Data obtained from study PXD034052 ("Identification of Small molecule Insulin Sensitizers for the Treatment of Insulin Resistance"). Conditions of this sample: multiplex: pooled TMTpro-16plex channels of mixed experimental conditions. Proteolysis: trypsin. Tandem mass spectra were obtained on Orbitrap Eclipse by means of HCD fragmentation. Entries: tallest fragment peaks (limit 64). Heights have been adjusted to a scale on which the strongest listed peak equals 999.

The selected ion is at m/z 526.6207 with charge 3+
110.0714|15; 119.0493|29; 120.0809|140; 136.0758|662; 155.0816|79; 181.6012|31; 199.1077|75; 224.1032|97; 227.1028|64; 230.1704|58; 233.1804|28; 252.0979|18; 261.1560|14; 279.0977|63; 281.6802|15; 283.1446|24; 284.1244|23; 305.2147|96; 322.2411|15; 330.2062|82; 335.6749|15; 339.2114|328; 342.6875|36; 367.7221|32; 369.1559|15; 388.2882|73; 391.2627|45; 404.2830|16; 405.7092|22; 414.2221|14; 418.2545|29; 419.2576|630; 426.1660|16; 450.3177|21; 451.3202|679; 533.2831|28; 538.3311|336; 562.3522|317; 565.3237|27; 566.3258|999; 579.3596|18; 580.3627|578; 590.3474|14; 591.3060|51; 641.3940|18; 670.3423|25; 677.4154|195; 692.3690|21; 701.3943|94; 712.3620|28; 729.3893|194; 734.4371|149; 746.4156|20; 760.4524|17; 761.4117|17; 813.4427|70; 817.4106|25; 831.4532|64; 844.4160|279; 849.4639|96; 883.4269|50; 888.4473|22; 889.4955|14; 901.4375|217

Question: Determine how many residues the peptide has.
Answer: It contains 8 residues.

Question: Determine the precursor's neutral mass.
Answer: 1576.840 Da, which is the difference m/z − 1.00728 multiplied by 3.

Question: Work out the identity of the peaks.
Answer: 566.3258 = b2 | 451.3202 = y1 | 136.0758 = Y immonium | 419.2576 = b1 | 580.3627 = y2 | 538.3311 = a2 | 339.2114 = y3 2+ | 562.3522 = y2-H2O | 844.4160 = b4 | 901.4375 = b5 | 677.4154 = y3 | 729.3893 = b3 | 734.4371 = y4 | 120.0809 = F immonium | 305.2147 = cleaved tag | 849.4639 = y5 | 701.3943 = a3 | 330.2062 = y3-H2O 2+ | 155.0816 = int(GP) | 199.1077 = int(PE-CO) | 227.1028 = int(PE) | 831.4532 = y5-H2O | 279.0977 = int(YD) | 883.4269 = b5-H2O | 391.2627 = a1 | 367.7221 = y4 2+ | 712.3620 = b3-NH3 | 284.1244 = int(GPE) | 426.1660 = int(FYD) | 281.6802 = y2-H2O 2+

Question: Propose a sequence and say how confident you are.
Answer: [TMTpro]-NFYDGPEK[TMTpro]
Confidence: 0.99

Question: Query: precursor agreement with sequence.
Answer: The calculated m/z is 526.6200, so the error is +1.3 ppm.

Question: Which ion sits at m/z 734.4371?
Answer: What appears at m/z 734.4371 is y4, namely the last 4 residues (GPEK), charge 1+.

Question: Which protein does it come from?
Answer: NADH dehydrogenase [ubiquinone] 1 beta subcomplex subunit 5, mitochondrial (Ndufb5, Q9CQH3), residues 124 to 131.

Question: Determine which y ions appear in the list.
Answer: y1, y2, y3, y4 and y5.